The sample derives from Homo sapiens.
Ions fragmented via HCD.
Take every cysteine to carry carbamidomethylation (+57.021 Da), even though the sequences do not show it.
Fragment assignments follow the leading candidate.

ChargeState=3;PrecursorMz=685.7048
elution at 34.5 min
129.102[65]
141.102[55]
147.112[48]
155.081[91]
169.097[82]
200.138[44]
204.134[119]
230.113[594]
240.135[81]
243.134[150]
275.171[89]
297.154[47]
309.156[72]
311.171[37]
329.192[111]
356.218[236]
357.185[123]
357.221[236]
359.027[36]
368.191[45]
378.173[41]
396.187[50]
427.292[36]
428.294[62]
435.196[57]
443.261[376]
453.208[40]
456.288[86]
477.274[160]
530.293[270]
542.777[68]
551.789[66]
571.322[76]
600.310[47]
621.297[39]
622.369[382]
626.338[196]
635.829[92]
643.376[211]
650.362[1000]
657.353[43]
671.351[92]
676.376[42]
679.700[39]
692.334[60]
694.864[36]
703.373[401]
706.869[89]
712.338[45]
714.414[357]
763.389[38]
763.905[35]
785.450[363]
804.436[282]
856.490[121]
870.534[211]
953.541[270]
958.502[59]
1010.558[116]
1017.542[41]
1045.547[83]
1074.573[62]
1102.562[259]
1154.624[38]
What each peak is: y1 = 147.112; y2 = 204.134; y3 = 275.171; y5 = 443.261; y6 = 530.293; y7 = 643.376; y8 = 714.414; y9 = 785.450; y10 = 856.490; y11 = 953.541; y11(2+) = 477.274; y12 = 1010.558; y14 = 1154.624; y15(2+) = 626.338; y17(2+) = 703.373; b3 = 357.185; b6 = 650.362; b8 = 804.436; b10 = 958.502; b11 = 1045.547; b12 = 1102.562; b12(2+) = 551.789; b13(2+) = 600.310; b14(2+) = 635.829; b15(2+) = 671.351; b16(2+) = 706.869; y1-H2O = 129.102; y17-NH3(2+) = 694.864; b12-H2O(2+) = 542.777; a3 = 329.192; a6 = 622.369; a11 = 1017.542; a12 = 1074.573; parent-H2O(3+) = 679.700; internal PA-CO = 141.102; internal PG = 155.081; internal PA = 169.097; internal PAA = 240.135; internal GPAA = 297.154; internal PGPG = 309.156; internal PAAA = 311.171; internal PGPGS = 396.187; internal PGPGSG = 453.208
Likeliest peptide: AERPPVPGPGSGPAAALSPAAGK (very strong)
Mods: none; Molecular formula: C90H147N27O28; Precursor mass error: +0.8 ppm; Cleavages seen: 16 of 22; Taxon: Homo sapiens; Neutral mass: 2054.093 Da